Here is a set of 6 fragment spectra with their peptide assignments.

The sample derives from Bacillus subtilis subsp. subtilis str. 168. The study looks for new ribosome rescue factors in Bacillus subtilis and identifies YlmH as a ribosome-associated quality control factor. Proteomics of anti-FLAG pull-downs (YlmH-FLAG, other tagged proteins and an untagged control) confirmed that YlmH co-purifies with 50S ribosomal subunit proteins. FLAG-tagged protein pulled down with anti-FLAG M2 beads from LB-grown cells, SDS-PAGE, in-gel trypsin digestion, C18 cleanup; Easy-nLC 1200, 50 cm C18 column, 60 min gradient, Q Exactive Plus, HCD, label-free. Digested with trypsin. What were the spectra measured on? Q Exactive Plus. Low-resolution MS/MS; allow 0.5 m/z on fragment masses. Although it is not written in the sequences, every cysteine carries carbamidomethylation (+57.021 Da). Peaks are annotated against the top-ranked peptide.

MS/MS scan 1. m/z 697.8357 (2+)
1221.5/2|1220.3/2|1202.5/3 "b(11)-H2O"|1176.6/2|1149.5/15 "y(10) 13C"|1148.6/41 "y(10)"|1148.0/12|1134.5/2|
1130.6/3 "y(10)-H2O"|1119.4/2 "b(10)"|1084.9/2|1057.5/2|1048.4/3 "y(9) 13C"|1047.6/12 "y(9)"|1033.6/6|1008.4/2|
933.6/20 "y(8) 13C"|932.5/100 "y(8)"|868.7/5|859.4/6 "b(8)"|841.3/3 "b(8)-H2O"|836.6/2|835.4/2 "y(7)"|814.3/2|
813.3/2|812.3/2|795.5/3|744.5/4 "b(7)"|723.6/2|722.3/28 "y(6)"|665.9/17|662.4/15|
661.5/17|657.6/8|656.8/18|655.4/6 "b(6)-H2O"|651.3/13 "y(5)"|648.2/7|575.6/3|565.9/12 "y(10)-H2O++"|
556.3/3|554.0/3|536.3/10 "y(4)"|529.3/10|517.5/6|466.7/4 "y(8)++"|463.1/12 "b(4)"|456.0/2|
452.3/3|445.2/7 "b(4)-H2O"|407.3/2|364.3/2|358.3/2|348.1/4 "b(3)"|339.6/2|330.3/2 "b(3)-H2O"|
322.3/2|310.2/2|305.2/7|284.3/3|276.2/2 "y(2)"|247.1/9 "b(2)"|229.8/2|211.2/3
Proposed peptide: VM(+15.99)TDPIADM(+15.99)LTR [confident]
Calculated mass: 1393.6581 Da; Share of listed intensity explained: 63%; Cleavages seen: 8 of 11; Residues the ladder does not order: V1-M2, M9-L10, T11-R12

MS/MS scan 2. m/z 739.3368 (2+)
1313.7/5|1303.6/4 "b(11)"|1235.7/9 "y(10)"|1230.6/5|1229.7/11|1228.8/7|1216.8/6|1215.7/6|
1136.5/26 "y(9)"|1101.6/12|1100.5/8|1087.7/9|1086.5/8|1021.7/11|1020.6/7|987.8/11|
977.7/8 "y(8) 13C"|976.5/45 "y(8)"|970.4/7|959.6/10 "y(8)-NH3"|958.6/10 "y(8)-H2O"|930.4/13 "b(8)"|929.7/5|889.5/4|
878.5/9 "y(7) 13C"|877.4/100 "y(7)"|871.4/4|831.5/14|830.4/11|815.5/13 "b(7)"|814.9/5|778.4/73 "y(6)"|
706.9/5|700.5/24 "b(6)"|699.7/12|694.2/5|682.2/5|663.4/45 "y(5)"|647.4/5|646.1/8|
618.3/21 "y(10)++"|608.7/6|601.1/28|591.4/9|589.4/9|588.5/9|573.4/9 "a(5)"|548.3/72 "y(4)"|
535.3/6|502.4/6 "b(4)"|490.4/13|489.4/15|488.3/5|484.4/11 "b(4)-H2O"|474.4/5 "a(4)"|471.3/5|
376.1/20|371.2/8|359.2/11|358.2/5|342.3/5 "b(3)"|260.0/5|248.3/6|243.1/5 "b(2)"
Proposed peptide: IEVCVVDDPM(+15.99)ER [confident]
Calculated mass: 1476.6589 Da; Share of listed intensity explained: 60%; Cleavages seen: 8 of 11; Residues the ladder does not order: I1-E2, P9-E11

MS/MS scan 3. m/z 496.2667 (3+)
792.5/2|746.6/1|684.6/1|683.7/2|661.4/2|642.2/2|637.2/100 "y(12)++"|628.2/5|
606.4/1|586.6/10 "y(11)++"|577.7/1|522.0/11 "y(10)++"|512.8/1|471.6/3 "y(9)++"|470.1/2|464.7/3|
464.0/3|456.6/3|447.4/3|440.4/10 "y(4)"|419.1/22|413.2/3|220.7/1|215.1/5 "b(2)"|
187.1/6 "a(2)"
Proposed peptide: TLTETSGQTKPPAR [fairly confident]
Calculated mass: 1485.7787 Da; Share of listed intensity explained: 71%; Cleavages seen: 5 of 13; Residues the ladder does not order: T1-L2, S6-K10, P11-R14

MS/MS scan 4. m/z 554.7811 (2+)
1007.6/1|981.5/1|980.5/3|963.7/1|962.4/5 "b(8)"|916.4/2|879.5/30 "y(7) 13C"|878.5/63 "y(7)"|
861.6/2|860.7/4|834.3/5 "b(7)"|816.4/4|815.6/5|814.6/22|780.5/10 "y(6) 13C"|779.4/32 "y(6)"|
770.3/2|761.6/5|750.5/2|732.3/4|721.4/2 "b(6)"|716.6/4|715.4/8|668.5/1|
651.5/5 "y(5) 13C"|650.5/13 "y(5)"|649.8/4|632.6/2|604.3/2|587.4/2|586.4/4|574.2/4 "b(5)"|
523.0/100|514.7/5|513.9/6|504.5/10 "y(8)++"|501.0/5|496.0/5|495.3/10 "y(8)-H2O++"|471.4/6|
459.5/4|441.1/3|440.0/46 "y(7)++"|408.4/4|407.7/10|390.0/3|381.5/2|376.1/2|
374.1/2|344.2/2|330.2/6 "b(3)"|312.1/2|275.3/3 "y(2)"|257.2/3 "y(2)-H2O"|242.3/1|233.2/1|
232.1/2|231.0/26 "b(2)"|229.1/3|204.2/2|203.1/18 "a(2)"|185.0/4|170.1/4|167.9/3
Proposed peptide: TEVEDM(+15.99)LKK [confident]
Calculated mass: 1107.5482 Da; Share of listed intensity explained: 52%; Cleavages seen: 8 of 8; Residues the ladder does not order: none

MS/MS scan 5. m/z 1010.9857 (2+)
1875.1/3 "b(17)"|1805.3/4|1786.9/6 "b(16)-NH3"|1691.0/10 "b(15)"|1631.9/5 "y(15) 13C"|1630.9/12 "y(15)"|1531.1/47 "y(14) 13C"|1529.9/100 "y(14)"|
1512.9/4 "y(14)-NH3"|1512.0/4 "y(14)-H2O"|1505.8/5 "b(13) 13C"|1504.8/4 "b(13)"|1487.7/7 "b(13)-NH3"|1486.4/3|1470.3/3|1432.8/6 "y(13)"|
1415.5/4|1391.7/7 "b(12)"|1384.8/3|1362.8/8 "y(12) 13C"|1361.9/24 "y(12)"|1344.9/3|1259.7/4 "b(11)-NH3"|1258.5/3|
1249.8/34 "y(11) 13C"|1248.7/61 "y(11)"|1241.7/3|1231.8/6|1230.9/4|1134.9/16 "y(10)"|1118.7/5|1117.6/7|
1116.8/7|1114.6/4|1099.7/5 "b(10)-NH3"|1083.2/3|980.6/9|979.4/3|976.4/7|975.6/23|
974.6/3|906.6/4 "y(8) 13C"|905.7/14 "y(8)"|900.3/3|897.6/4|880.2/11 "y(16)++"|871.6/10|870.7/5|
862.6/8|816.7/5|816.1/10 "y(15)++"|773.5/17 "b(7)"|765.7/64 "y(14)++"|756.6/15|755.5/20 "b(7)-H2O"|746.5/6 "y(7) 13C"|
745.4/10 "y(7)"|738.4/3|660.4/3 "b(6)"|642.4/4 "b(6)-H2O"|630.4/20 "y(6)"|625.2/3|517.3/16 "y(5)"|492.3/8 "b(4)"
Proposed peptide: FDQTPALNQTCDIGEIAK [confident]
Calculated mass: 2019.9572 Da; Share of listed intensity explained: 78%; Cleavages seen: 13 of 17; Residues the ladder does not order: F1-D2, Q9-T10, G14-E15, I16-A17

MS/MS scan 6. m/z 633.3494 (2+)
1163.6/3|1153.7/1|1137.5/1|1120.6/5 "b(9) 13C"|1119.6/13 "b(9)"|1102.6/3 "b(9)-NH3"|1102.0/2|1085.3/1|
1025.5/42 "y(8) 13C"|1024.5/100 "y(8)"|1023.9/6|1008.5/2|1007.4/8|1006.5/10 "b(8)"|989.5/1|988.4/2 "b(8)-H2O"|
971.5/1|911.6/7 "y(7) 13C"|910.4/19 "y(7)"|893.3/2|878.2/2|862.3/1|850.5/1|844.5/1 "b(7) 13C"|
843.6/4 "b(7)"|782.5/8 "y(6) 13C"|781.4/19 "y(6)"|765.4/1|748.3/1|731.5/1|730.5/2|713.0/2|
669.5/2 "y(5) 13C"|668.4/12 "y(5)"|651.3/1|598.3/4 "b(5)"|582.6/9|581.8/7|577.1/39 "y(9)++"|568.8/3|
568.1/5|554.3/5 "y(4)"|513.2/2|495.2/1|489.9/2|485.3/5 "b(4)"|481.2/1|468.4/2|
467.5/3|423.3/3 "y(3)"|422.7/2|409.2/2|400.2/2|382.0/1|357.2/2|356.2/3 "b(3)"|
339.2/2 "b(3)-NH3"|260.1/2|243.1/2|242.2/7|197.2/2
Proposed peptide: IKNEINMYIK [confident]
Calculated mass: 1264.6849 Da; Share of listed intensity explained: 76%; Cleavages seen: 9 of 9; Residues the ladder does not order: none